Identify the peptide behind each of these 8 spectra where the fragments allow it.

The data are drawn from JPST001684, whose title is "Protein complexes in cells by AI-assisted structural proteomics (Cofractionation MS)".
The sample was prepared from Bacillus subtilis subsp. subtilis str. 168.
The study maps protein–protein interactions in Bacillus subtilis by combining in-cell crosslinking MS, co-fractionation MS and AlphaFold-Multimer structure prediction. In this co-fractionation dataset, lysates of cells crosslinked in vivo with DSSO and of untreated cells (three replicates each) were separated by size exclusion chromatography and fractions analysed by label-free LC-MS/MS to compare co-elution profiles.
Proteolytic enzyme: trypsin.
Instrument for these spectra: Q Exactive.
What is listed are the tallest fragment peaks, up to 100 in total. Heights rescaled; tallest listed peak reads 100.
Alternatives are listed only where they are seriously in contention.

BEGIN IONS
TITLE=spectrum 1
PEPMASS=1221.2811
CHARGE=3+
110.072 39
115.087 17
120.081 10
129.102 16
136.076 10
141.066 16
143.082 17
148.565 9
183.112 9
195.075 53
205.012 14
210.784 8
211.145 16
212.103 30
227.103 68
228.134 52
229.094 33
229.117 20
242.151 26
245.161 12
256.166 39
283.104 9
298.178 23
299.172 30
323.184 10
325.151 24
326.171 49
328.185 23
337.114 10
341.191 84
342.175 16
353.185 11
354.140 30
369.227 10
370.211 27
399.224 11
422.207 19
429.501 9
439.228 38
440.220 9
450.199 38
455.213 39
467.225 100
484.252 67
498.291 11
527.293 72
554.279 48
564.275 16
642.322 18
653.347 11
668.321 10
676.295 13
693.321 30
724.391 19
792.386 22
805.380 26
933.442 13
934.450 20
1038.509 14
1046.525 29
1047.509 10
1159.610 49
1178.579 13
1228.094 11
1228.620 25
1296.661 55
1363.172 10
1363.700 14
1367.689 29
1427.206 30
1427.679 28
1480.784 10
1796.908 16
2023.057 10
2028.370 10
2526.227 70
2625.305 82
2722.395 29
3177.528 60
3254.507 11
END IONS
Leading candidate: AALNNPEVEVVAVN[Deamidated]DLTDANMLAHLLQYDSVHGK (85%) / AALNNPEVEVVAVNDLTDAN[Deamidated]MLAHLLQYDSVHGK (5%)
PTMs: deamidation on N14
Formula: C159H253N43O54S
Calculated mass: 3660.8094 Da
Matched intensity: 71%
Source protein: Glyceraldehyde-3-phosphate dehydrogenase 1 (gapA, P09124)
Fragment matches, assuming the first: 467.23 y8++; 341.19 y3; 2625.31 y24; 527.29 y5; 2526.23 y23; 227.10 PE internal; 484.25 b5; 1296.66 y11; 228.13 LN internal; 1159.61 y10; 326.17 PEV internal; 554.28 PEVEV internal; 110.07 imm H; 256.17 b3; 455.21 PEVE internal; 439.23 LNNP internal; 229.09 NN internal; 212.10 NP internal; 693.32 b7-NH3; 299.17 ALN internal; 1427.21 y26++; 1046.53 y9; 1367.69 y12; 370.21 b4; 805.38 y7; 242.15 LQ internal; 328.19 VEV internal; 792.39 b8-NH3; 229.12 EV internal; 642.32 y6; 143.08 b2; 115.09 a2; 1796.91 y16; 564.28 b6-NH3; 129.10 y1-H2O; 342.18 LNN internal; 933.44 y8; 1178.58 y21++; 399.22 EVVA internal; 653.35 PEVEVV internal; 353.19 b4-NH3; 1228.09 y22++; 1480.78 y13; 323.18 y3-H2O; 136.08 imm Y

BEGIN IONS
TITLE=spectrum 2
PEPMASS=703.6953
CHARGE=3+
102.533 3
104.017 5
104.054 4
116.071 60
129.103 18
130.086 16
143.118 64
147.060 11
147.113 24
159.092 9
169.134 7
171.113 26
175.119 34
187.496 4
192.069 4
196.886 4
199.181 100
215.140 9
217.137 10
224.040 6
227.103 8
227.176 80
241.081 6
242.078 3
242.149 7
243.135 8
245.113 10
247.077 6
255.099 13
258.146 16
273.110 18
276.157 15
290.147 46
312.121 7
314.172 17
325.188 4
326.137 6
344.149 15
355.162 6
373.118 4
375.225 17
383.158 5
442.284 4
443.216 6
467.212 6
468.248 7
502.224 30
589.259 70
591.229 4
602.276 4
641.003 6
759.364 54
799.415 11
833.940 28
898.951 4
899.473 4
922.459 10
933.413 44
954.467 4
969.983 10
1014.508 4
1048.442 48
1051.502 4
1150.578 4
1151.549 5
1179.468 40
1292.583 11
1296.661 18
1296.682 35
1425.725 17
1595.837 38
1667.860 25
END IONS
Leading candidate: AVE[Methyl]EAGIEPVDRPEIDVEK (85%)
PTMs: methylation on E3
Formula: C91H149N23O34
Calculated mass: 2108.0637 Da
Matched intensity: 27%
Source protein: Trigger factor (tig, P80698)
Fragment matches: 143.12 a2; 1595.84 y14; 1296.68 y11; 833.94 y15++; 171.11 b2; 147.11 y1; 129.10 y1-H2O; 375.23 y3; 1425.73 y12; 314.17 b3; 258.15 y2-H2O; 130.09 y1-NH3; 276.16 y2; 969.98 y17++; 242.15 AGI internal; 443.22 b4

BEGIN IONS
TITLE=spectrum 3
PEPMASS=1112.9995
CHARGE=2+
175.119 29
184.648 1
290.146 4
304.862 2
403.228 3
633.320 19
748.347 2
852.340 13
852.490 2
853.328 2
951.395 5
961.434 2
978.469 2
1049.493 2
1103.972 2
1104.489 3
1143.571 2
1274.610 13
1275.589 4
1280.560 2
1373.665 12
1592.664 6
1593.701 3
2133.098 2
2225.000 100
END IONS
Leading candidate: ASENAEIDVPQAMVDTELDR with a sodium ion in place of a proton (+21.982 Da); the site is not settled (40%)
Fragment matches: 2225.00 precursor; 175.12 y1; 633.32 y5; 852.34 b8; 1274.61 y11; 1373.67 y12; 1592.66 b15; 951.40 b9; 290.15 y2; 1104.49 precursor-NH3++; 403.23 y3; 1049.49 y9; 748.35 y6; 961.43 y8-NH3; 978.47 y8

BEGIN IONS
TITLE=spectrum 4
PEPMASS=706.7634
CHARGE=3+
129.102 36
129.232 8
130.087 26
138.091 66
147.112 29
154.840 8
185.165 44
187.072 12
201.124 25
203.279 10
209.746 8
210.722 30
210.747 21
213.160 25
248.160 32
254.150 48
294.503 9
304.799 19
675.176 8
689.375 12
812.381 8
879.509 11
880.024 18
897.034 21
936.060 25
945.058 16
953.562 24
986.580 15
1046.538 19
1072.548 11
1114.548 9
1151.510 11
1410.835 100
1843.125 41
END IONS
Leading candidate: VLLE[Methyl]GNRPATGRPVLLGITK (20%) / VLLEGNR[Methyl]PATGRPVLLGITK (10%) / VLLEGNRPATGR[Methyl]PVLLGITK (5%)
Fragment matches, assuming the first: 185.17 a2; 129.10 y1-H2O; 248.16 y2; 147.11 y1; 130.09 y1-NH3; 201.12 y4-NH3++; 936.06 b18++; 213.16 b2; 953.56 y18++; 897.03 y17++; 945.06 y18-NH3++; 986.58 b19++; 879.51 b17++

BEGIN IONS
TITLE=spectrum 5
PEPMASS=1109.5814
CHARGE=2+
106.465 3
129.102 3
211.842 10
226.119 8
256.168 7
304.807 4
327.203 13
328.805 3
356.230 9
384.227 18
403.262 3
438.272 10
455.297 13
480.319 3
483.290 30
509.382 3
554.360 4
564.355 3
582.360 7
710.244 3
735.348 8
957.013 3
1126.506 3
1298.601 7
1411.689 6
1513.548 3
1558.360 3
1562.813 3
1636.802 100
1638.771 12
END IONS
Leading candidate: VVAGVGVPQITAIYDC[+71.0371]ATE[+14.0157]AR (35%)
Fragment matches: 1636.80 y14; 483.29 b6; 327.20 b4; 455.30 a6; 438.27 VPQI internal; 735.35 y6; 226.12 PQ internal; 582.36 b7; 256.17 VGV internal; 1298.60 y11; 1411.69 y12; 564.36 b7-H2O; 1126.51 y9

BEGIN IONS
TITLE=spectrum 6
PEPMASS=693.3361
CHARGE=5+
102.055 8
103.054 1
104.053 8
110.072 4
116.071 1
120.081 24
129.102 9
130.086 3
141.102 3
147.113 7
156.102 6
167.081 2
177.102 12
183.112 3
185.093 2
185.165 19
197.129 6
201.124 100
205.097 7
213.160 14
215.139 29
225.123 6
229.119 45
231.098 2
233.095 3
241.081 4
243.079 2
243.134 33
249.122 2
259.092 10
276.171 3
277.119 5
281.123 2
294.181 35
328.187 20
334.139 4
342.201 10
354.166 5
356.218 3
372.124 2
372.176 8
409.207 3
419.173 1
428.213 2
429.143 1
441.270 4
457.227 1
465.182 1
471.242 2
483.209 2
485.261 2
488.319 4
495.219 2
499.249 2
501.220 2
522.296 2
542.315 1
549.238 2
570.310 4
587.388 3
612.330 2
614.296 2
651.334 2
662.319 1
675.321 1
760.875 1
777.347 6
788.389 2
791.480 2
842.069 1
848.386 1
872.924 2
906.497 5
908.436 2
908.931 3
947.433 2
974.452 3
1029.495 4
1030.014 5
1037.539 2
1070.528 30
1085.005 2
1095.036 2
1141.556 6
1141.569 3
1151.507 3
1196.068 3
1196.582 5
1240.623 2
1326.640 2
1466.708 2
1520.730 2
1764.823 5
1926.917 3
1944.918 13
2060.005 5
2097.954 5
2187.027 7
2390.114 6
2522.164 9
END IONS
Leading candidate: DIVLELEEMGFEIEASHHE[Methyl]VAPGQHEIDFK (85%)
PTMs: methylation on E19
Formula: C154H232N38O51S
Calculated mass: 3461.6449 Da
Matched intensity: 82%
Source protein: Glutamine synthetase (glnA, P12425)
Fragment matches: 201.12 a2; 229.12 b2; 294.18 y2; 243.13 LE internal; 1070.53 y9; 215.14 LE-CO internal; 120.08 imm F; 328.19 b3; 185.17 IV-CO internal; 213.16 IV internal; 1944.92 y17; 177.10 GF-CO internal; 259.09 EE internal; 342.20 VLE internal; 129.10 y1-H2O; 2522.16 y22; 372.18 ELE internal; 102.06 imm E; 104.05 imm M; 2187.03 y19; 147.11 y1; 205.10 GF internal; 225.12 LE-H2O internal; 277.12 FE internal; 354.17 ELE-H2O internal; 334.14 GFE internal; 110.07 imm H; 241.08 EE-H2O internal; 1029.50 y18++; 570.31 b5; 441.27 b4; 1141.57 y10; 276.17 y2-H2O; 1926.92 y17-H2O; 908.93 y16++ isotope; 1196.07 y21++; 409.21 y3; 356.22 LEL internal; 130.09 y1-NH3; 495.22 HEID internal; 1085.01 y19-H2O++; 501.22 ELEE internal; 231.10 EE-CO internal; 788.39 y6; 249.12 FE-CO internal; 522.30 y4; 908.44 y16++; 651.33 y5; 872.92 y15++; 485.26 LELE internal; 281.12 HE[Methyl] internal; 1520.73 y13; 549.24 PGQHE internal; 1240.62 y11; 760.88 y13++; 465.18 EMGF internal; 542.32 a5

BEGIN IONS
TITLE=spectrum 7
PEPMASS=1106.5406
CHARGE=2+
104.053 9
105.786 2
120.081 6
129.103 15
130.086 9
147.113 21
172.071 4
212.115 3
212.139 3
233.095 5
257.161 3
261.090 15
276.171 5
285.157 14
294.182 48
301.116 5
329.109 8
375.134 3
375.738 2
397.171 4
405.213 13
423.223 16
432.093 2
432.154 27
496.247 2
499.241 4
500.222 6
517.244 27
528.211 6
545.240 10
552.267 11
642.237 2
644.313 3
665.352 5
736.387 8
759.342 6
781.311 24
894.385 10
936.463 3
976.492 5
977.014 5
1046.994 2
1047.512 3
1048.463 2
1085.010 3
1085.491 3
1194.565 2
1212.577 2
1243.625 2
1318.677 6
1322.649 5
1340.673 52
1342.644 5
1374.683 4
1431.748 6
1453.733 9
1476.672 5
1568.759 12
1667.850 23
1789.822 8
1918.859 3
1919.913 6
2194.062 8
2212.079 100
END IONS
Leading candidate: MENGIVDLPATLAEALEEFK plus a sodium ion in place of a proton (+21.982 Da), site not determined (90%)
Source protein: Glutamine synthetase (glnA, P12425)
Fragment matches: 2212.08 precursor; 294.18 y2; 517.24 a5; 432.15 b4; 781.31 b7; 1667.85 y15; 147.11 y1; 423.22 y3; 129.10 y1-H2O; 261.09 b2; 285.16 NGI internal; 405.21 y3-H2O; 1568.76 y14; 552.27 y4; 545.24 b5; 894.39 b8; 130.09 y1-NH3; 104.05 imm M; 736.39 y6; 528.21 b5-NH3; 1318.68 y12; 1431.75 y13; 120.08 imm F; 233.10 a2; 301.12 ENG internal; 1476.67 b14; 665.35 y5; 976.49 y18++; 276.17 y2-H2O; 172.07 NG internal; 375.13 b3; 644.31 b6; 936.46 y8

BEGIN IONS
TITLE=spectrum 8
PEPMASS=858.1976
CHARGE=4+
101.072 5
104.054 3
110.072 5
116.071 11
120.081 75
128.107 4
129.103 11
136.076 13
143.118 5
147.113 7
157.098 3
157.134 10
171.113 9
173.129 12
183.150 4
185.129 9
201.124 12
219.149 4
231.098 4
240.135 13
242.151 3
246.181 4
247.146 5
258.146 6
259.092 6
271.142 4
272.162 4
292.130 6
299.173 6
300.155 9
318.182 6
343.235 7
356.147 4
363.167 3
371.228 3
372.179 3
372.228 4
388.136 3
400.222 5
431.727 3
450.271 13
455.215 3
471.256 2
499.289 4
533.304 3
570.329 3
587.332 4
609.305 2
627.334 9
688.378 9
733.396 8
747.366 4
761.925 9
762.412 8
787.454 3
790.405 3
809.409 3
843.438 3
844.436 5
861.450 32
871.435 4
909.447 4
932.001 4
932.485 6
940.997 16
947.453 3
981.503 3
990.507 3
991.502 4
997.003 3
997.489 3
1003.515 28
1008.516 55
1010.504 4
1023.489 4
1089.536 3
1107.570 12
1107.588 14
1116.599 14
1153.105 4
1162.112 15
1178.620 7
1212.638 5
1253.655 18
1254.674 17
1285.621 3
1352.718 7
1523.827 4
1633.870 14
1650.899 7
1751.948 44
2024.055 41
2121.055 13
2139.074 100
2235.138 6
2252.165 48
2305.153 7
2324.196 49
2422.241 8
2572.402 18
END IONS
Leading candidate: VTGLQAYGAFVALDE[Methyl]ETQGLVHISEVTHGFVK (55%) / VTGLQAYGAFVALD[Methyl]EETQGLVHISEVTHGFVK (30%)
Source protein: General stress protein 13 (yugI, P80870)
Fragment matches, assuming the first: 2139.07 y19; 120.08 imm F; 1008.52 b10; 2252.17 y20; 1751.95 y16; 2024.06 y18; 861.45 b9; 1003.52 y9; 1253.66 y11; 941.00 y17++; 1162.11 y21++; 1107.59 b11; 1633.87 y15-NH3; 1116.60 y10; 450.27 y4; 2121.06 y19-H2O; 136.08 imm Y; 240.14 b3-H2O; 173.13 a2; 201.12 b2; 129.10 y1-H2O; 157.13 AL-CO internal; 171.11 GL internal; 761.93 y14++; 688.38 y6; 300.16 ALD internal; 627.33 y11++; 185.13 AL internal; 762.41 a8; 733.40 b7; 2422.24 y22; 147.11 y1; 1650.90 y15; 1352.72 y12; 1178.62 b12; 343.24 a4; 2305.15 y21-H2O; 318.18 AFV internal; 932.49 y17-NH3++; 299.17 GLQ internal; 258.15 b3; 292.13 AYG internal; 2235.14 y20-NH3; 259.09 DE[Methyl] internal; 110.07 imm H; 143.12 GL-CO internal; 101.07 imm Q; 844.44 b9-NH3; 400.22 TGLQ internal; 247.15 FV internal; 587.33 y5; 246.18 y2; 499.29 b5; 272.16 TGL internal; 231.10 ET internal; 1153.11 y21-H2O++; 932.00 y17-H2O++; 219.15 FV-CO internal; 991.50 b10-NH3; 371.23 b4; 990.51 b10-H2O; 388.14 DE[Methyl]E internal; 790.41 b8; 843.44 b9-H2O; 570.33 b6; 242.15 LQ internal; 787.45 y7; 372.18 LDE[Methyl] internal; 363.17 QAY internal